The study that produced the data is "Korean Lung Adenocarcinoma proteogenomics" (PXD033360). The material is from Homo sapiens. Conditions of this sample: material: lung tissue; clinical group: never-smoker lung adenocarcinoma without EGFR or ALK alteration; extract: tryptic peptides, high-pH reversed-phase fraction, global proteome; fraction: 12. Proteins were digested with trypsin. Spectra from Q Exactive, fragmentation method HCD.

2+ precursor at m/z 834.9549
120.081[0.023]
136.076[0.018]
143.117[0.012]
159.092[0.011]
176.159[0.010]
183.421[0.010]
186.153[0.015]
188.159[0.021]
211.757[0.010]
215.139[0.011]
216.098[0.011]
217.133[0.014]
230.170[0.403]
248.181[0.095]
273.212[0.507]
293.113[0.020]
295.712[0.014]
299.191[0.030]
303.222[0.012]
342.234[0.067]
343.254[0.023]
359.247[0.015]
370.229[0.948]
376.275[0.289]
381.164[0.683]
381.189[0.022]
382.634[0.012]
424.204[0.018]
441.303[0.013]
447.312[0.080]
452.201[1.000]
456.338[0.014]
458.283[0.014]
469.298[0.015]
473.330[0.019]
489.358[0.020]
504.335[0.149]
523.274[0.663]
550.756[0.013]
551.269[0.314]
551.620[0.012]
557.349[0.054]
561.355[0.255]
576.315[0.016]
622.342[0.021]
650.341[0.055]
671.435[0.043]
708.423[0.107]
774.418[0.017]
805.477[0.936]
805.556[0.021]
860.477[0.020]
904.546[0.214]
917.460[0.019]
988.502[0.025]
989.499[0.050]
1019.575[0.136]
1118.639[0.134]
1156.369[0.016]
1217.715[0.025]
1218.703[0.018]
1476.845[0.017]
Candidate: (+229.16)-C(+47.98)AVVDVPFGGAK(+229.16), probability 0.90
Modified residues: a TMT 6/10/11-plex tag on the N-terminus, trioxidation on C1 and a TMT 6/10/11-plex tag on K12; Chemical formula: C68[13C]8H123N15[15N]2O22S; Error: -0.4 ppm; Share of listed intensity explained: 70%; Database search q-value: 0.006; Measured neutral mass: 1667.895 Da; Order not fixed by the main ion series: none
Annotated peaks: 376.275 -> y_1 +K(+229.16) | 447.312 -> y_2 +A | 504.335 -> y_3 +G | 561.355 -> y_4 +G | 708.423 -> y_5 +F | 805.477 -> y_6 +P | 904.546 -> y_7 +V | 1019.575 -> y_8 +D | 1118.639 -> y_9 +V | 1217.715 -> y_10 +V | 381.164 -> b_1 +(+229.16)-C(+47.98) | 452.201 -> b_2 +A | 551.269 -> b_3 +V | 650.341 -> b_4 +V | 359.247 -> y_1-NH3 | 424.204 -> a_2 | 523.274 -> a_3 | 622.342 -> a_4 | 120.081 -> imm F | 230.170 -> cleaved tag